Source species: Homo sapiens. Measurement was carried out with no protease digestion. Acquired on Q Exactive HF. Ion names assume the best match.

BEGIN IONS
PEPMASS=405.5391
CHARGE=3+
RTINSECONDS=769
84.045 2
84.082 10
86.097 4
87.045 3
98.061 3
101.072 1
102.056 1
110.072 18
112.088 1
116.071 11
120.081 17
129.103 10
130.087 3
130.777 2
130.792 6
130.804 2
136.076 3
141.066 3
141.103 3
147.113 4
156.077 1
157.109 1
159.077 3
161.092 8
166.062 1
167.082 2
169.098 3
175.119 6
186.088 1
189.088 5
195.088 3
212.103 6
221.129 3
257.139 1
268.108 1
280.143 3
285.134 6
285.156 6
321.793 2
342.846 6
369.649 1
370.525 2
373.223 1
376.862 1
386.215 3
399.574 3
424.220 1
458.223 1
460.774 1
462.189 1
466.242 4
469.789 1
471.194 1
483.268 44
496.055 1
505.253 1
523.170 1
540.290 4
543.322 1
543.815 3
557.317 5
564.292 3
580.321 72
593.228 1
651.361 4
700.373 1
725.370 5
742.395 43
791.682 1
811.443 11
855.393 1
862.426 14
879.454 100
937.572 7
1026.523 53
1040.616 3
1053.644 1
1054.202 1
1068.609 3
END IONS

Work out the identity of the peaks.
175.12 → y1
557.32 → y4
742.40 → y6
879.45 → y7
1026.52 → y8
342.85 → y8+++
564.29 → y9++
189.09 → b2
157.11 → y1-H2O
540.29 → y4-NH3
725.37 → y6-NH3
862.43 → y7-NH3
505.25 → y8-NH3++
161.09 → a2
186.09 → internal GQ
195.09 → internal HG
257.14 → internal FH-CO
285.13 → internal FH
84.05 → Imm-E-H2O
101.07 → Imm-Q
102.06 → Imm-E
110.07 → Imm-H
112.09 → Imm-R-NH3
120.08 → Imm-F

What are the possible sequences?
1. STFHGQPRER (prob. 99%)